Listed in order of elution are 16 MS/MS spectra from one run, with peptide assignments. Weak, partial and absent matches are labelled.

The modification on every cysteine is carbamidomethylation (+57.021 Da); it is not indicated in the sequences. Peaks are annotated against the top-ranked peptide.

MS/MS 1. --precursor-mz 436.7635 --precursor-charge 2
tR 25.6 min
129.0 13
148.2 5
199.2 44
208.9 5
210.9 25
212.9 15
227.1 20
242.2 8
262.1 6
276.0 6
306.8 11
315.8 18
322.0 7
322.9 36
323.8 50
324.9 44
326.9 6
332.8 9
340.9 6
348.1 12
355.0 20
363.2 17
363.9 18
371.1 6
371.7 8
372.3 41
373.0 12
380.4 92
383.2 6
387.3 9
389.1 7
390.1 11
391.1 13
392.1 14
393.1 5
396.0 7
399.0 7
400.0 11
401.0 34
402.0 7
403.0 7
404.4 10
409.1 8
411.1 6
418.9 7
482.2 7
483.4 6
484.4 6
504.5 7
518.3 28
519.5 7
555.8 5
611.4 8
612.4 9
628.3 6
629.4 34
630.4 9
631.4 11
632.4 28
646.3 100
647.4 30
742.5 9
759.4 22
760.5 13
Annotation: y2 (262.1) | y3 (390.1) | y4 (518.3) | y5 (646.3) | y5++ (323.8) | y6 (759.4) | y6++ (380.4) | b2 (227.1) | b4 (483.4) | b5 (611.4) | b6++ (363.2) | y5-H2O (628.3) | a2 (199.2) | y4 iso1 (519.5) | y5 iso1 (647.4) | y6 iso1 (760.5)
Candidate: ILKKQNE (0.95)

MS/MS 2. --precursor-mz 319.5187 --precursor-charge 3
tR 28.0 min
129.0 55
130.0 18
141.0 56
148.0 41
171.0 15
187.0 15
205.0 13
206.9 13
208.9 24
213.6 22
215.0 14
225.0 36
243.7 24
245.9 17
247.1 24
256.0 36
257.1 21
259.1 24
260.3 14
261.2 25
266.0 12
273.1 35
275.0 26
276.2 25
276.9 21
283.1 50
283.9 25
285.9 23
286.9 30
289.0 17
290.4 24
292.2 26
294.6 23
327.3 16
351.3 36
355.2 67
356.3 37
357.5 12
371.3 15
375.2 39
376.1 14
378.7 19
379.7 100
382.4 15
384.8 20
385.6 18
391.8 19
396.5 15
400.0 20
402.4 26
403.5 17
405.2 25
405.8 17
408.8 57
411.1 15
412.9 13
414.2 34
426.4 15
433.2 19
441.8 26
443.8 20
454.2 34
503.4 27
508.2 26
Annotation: -
Candidate: unidentified

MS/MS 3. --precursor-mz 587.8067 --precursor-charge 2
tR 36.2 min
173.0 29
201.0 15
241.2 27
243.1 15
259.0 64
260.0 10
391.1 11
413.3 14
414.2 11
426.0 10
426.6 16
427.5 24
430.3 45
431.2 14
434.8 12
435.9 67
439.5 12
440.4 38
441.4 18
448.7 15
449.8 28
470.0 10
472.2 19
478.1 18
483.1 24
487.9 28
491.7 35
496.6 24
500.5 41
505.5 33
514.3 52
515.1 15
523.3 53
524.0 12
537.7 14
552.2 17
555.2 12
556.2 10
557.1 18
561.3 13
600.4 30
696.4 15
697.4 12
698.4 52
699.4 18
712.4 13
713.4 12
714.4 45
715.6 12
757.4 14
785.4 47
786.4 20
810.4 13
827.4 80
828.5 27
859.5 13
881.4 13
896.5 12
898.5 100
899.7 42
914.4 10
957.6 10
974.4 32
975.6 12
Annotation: y7 (859.5) | y7++ (430.3) | y8 (974.4) | y8++ (487.9) | b2 (201.0) | b4 (472.2) | b5 (600.4) | b6 (714.4) | b7 (785.4) | b8 (898.5) | b9++ (514.3) | b6-H2O (696.4) | b8-NH3 (881.4) | b6 iso1 (715.6) | b7 iso1 (786.4) | b8 iso1 (899.7) | y8 iso1 (975.6)
Candidate: TVDRKNALEE (0.99)

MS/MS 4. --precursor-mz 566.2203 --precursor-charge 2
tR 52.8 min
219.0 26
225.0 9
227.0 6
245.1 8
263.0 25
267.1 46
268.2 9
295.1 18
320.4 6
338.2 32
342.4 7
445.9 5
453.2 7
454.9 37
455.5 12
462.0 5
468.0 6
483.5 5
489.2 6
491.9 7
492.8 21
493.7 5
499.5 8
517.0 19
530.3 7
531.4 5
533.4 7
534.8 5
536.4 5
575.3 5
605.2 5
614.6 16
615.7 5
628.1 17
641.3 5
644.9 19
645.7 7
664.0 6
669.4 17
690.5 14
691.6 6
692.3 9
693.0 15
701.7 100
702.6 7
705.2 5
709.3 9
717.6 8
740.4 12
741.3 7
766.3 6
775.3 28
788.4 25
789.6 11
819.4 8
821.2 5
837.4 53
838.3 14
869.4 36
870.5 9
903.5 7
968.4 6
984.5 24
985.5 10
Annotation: y2 (263.0) | y6 (709.3) | y7 (837.4) | y8 (968.4) | b2 (295.1) | b5 (669.4) | b6 (740.4) | b7 (869.4) | b8 (984.5) | b8++ (492.8) | y2-H2O (245.1) | y7-H2O (819.4) | b4-H2O (536.4) | a2 (267.1) | b6 iso1 (741.3) | y7 iso1 (838.3) | b7 iso1 (870.5) | b8 iso1 (985.5)
Candidate: YMKMDAEDE (0.99)

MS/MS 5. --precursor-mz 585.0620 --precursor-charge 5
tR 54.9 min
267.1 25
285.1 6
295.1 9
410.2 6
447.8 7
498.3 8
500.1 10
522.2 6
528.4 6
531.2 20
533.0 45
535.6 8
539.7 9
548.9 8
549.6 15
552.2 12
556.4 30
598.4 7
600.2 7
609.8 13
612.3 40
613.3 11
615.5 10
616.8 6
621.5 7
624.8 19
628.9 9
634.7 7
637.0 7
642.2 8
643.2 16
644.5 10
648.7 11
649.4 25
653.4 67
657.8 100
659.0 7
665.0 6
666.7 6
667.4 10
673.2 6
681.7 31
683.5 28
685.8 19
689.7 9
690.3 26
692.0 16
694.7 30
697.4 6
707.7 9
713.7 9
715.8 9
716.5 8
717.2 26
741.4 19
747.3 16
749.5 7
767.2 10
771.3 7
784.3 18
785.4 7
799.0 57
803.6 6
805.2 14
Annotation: y2 (285.1) | y4 (498.3) | y5 (612.3) | y7 (784.3) | y10++ (548.9) | b2 (295.1) | b3 (410.2) | b13++ (749.5) | a2 or y2-H2O (267.1) | y5 iso1 (613.3) | y7 iso1 (785.4)
Candidate: FFDVDAHDNNHANKAEPSQTANNVHE (0.99)

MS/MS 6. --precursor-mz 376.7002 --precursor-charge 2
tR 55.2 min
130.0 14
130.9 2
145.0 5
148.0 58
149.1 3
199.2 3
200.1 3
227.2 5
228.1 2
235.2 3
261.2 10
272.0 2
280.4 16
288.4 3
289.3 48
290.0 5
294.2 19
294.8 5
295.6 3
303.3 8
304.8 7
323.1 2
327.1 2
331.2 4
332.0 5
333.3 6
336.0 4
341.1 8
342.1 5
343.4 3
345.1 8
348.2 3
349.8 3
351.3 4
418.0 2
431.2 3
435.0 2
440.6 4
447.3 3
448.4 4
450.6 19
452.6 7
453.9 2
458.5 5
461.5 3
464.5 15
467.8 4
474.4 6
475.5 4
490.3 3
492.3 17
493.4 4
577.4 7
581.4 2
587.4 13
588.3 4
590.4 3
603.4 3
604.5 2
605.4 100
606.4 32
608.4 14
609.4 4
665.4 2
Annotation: y1 (148.0) | y2 (261.2) | y5 (608.4) | y6 (665.4) | b2 (145.0) | b5 (492.3) | b6 (605.4) | b6++ (303.3) | y5-H2O (590.4) | b5-H2O (474.4) | b6-H2O (587.4) | b6-H2O iso1 (588.3) | b6 iso1 (606.4) | y5 iso1 (609.4)
Candidate: SGPHLLE (0.70)

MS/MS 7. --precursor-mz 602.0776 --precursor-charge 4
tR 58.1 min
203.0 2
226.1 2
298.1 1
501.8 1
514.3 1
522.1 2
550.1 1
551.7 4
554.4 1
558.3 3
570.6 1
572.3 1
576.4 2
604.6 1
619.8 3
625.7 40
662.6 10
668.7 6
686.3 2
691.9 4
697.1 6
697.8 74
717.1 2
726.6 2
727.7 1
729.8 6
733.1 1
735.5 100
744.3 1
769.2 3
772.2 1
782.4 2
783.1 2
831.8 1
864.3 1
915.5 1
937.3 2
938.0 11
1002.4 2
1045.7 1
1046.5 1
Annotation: y12++ (717.1) | y13++ (782.4) | y16+++ (625.7) | y17+++ (668.7) | y18+++ (697.8) | y19+++ (735.5) | y17-H2O+++ (662.6)
Candidate: TTISEPNVMMKLKRGDKSKIE (0.90)

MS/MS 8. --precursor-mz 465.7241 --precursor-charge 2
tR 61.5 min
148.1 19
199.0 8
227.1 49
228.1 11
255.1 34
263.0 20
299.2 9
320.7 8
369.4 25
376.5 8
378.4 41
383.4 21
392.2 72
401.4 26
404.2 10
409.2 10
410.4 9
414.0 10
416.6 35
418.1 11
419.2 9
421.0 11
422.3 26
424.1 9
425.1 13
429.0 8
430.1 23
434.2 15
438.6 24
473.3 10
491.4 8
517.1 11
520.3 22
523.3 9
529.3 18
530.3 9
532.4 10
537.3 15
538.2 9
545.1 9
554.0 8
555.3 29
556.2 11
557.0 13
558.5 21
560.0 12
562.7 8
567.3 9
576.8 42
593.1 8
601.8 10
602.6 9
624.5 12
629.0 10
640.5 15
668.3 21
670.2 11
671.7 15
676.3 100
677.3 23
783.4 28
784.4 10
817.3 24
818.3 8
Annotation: -
Candidate: no reliable match

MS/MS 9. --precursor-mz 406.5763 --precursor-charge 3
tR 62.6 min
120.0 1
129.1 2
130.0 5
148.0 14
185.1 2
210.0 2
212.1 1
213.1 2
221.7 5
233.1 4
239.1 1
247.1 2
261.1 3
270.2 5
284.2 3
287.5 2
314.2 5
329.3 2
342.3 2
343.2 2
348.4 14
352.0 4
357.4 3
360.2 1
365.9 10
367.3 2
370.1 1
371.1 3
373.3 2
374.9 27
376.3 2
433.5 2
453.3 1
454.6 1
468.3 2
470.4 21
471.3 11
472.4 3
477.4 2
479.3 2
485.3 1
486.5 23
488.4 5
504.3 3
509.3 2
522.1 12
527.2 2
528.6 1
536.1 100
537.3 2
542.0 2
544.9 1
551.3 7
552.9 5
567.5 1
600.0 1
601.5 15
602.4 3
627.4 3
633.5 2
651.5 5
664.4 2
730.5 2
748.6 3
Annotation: y1 (148.0) | y4 (488.4) | y5 (651.5) | y6 (748.6) | y6++ (374.9) | y9++ (552.9) | b4 (470.4) | b5++ (284.2) | b8++ (486.5) | b9++ (536.1) | y3-H2O (342.3) | b6++ or y6-H2O++ (365.9)
Candidate: IKEVPYKIVE (0.90)

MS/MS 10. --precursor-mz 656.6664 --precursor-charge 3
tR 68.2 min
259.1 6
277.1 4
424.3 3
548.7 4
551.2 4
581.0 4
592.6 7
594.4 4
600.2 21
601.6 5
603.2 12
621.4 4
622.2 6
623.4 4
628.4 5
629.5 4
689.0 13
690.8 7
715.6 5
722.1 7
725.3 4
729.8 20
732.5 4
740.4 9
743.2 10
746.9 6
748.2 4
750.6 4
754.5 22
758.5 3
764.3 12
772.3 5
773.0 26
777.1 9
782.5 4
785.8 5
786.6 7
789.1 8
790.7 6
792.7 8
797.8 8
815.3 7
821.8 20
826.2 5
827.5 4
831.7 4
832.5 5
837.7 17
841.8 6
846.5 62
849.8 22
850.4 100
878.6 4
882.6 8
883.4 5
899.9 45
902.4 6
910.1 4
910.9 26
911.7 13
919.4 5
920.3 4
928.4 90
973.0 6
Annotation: -
Candidate: no reliable match

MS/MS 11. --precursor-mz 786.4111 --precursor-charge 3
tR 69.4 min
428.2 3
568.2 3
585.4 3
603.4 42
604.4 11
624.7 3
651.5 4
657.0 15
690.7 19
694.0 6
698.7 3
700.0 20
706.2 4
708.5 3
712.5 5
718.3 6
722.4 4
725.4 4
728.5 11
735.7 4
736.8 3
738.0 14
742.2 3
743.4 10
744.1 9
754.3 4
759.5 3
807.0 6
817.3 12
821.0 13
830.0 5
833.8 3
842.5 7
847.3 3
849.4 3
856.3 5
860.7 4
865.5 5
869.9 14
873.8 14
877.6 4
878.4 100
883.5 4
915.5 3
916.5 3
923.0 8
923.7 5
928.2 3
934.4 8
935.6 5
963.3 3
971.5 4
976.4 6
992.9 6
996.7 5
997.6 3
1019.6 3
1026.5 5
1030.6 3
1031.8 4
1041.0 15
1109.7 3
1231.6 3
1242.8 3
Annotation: y5 (603.4) | y6 (718.3) | y7 (847.3) | y8 (934.4) | y13++ (738.0) | y15++ (817.3) | y16++ (873.8) | y17++ (923.0) | b6 (725.4) | b8 (883.5) | b9 (996.7) | b10 (1109.7) | b13++ (712.5) | b16++ (878.4) | b18+++ (657.0) | b19+++ (700.0) | y8-H2O (916.5) | y5 iso1 (604.4) | y8 iso1 (935.6) | b9 iso1 (997.6)
Candidate: NNQRVIGTLLGTRSEDGREIE (0.99)

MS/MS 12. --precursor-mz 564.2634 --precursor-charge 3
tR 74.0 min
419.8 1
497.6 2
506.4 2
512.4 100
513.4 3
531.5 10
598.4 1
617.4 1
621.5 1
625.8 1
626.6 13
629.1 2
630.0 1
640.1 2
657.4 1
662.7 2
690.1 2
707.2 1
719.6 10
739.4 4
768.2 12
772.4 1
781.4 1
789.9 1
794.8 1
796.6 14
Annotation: y10++ (626.6) | y11++ (719.6) | y12++ (768.2) | y12+++ (512.4) | y13++ (796.6) | y13+++ (531.5)
Candidate: VGPWGNSRTRWDME (0.99)

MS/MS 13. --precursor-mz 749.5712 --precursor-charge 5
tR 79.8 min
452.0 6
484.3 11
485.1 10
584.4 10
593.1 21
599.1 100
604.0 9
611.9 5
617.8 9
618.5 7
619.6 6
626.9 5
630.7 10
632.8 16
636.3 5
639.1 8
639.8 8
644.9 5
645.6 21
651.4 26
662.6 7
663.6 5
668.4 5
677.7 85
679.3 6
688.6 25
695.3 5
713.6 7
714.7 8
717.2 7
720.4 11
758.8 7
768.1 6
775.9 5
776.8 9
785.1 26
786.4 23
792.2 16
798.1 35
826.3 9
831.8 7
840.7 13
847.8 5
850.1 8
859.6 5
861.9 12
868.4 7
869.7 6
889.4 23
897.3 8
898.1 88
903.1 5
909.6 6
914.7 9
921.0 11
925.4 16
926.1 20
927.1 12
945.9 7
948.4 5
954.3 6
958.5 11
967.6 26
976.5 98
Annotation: -
Candidate: unknown

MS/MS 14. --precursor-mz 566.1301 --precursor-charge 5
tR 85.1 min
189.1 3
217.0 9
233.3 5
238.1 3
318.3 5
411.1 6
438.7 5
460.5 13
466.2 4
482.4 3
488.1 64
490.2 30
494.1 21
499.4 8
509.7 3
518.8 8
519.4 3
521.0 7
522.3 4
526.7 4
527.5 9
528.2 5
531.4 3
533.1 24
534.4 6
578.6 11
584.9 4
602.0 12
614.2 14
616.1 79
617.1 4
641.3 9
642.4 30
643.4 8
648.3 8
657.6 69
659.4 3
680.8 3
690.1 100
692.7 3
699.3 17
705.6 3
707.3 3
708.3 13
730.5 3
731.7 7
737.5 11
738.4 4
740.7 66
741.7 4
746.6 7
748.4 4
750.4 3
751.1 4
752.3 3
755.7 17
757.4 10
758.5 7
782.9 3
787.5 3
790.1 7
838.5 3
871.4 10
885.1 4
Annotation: y10++ (578.6) | y11++ (614.2) | y12++ (657.6) | y14++ (750.4) | y15+++ (533.1) | y21+++ (737.5) | b11++ (616.1) | b14++ (757.4)
Candidate: FVTRLSRAVSIPSVSADVTLRPKVVE (0.90)

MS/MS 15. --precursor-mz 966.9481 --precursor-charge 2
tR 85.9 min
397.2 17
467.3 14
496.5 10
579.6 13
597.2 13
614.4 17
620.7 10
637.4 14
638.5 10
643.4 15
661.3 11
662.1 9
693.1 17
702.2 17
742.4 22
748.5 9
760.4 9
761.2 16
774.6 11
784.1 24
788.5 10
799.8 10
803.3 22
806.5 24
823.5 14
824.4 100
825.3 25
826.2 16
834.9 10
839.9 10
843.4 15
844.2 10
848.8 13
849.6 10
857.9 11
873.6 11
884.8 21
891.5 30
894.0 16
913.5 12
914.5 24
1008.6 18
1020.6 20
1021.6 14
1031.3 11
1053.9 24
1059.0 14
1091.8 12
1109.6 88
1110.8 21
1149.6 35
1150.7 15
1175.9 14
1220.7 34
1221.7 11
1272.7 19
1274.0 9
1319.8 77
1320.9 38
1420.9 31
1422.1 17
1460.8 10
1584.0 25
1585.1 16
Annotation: -
Candidate: no reliable match

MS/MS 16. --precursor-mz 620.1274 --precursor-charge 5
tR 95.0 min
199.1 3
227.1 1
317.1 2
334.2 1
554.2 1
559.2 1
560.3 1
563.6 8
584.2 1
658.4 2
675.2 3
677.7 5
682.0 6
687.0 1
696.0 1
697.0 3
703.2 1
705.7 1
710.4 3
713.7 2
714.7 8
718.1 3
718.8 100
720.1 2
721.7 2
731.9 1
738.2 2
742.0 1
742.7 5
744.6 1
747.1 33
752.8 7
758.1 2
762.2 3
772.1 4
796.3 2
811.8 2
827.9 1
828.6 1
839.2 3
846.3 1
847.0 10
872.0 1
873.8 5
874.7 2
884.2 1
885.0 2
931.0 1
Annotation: y10++ (563.6) | y19+++ (720.1) | b24+++ (847.0) | a2 (199.1)
Candidate: LLSGLVKDLTGSYKVPYHPEGPEGPKWE (0.95)

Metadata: The origin of the sample is Schizosaccharomyces pombe OY26. The digest was prepared with Glu-C. Acquisition: CID on LTQ Orbitrap Elite. MS2 resolution: low (0.5 m/z tolerance).